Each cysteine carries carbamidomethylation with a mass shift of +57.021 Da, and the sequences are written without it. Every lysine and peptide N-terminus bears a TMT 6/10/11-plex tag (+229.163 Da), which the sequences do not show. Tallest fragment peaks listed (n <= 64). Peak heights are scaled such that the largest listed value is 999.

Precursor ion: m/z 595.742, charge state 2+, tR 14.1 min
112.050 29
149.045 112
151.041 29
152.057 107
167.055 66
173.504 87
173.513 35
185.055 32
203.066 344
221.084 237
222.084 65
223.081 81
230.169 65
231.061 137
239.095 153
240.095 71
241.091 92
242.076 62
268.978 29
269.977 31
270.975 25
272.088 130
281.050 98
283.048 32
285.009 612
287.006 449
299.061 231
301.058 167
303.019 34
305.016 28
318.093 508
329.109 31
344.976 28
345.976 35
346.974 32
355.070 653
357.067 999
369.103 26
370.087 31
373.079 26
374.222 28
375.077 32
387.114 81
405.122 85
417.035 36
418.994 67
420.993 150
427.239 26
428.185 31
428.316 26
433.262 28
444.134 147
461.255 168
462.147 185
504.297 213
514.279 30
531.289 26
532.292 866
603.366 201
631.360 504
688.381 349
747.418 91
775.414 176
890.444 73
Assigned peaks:
- y2-H3PO4, 203.066
- intact tag, 230.169
- y3-H3PO4, 318.093
- b2, 374.222
- y4-H3PO4, 405.122
- a3, 433.262
- b3, 461.255
- y5-H3PO4, 462.147
- a4, 504.297
- b4-H2O, 514.279
- b4, 532.292
- a5, 603.366
- b5, 631.360
- b6, 688.381
- a7, 747.418
- b7, 775.414
- b8, 890.444
Possible sequences:
- GSSAVGSDS[+79.9663]D [99%]
Theoretical neutral mass: 1189.4703 Da
Share of listed intensity explained: 41%
Bonds covered: 7 of 9
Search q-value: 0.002
Precursor neutral mass: 1189.469 Da

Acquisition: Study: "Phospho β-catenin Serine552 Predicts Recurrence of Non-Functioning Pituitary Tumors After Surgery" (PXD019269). The sample was obtained from Homo sapiens. Sample conditions: material: pituitary tumour tissue; clinical group: non-functioning pituitary tumour; extract: TiO2 phosphopeptide enrichment; tmt channels: non-invasive/non-recurrent (126), invasive (127, 129), recurrent (130); fraction: bRPLC fraction 1. Proteins were digested with trypsin. Mass spectrometer: LTQ Orbitrap. Fragmentation method: HCD.